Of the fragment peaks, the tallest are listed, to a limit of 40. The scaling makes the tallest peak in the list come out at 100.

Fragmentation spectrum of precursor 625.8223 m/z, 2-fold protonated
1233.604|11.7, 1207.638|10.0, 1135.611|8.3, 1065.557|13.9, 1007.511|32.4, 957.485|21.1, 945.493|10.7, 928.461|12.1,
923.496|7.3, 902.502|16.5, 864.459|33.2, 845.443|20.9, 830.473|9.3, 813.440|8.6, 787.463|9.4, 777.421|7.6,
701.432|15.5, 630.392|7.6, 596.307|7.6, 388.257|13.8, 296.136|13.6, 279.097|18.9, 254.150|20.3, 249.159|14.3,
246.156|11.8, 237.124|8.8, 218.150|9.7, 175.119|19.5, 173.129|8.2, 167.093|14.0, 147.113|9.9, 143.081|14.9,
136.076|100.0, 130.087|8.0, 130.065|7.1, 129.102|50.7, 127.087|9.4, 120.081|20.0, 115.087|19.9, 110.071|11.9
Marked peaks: 147.113 y1, 218.150 y2, 388.257 y4, 630.392 y6, 701.432 y7, 830.473 y8, 945.493 y9, 143.081 b2, 129.102 y1-H2O, 130.087 y1-NH3, 813.440 y8-NH3, 115.087 a2, 136.076 imm(Y)
Peptide: AAYDEAAK(+43.01)GLAK
Reliability: probable
Chemical formula: C54H87N15O19
Precursor error: -0.2 ppm
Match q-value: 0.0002
Measured neutral mass: 1249.630 Da
Residues the ladder does not order: A7-K8, G9-L10

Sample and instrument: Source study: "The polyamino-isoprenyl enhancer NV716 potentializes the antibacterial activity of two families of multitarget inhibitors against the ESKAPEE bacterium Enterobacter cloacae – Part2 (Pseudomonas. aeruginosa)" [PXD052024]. The analysed material came from Pseudomonas aeruginosa BWHPSA046. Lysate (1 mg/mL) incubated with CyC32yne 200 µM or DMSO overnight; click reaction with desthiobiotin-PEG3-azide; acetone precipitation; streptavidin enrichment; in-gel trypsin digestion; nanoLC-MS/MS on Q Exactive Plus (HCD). Conditions of this sample: strain: PAO1; material: total cell lysate; extract: streptavidin enrichment of desthiobiotin-clicked proteins. The peptides come from proteins digested with trypsin. The instrument was Q Exactive Plus. These are deconvoluted peaks, so an ion of higher charge, the precursor included, can appear at its 1+ m/z.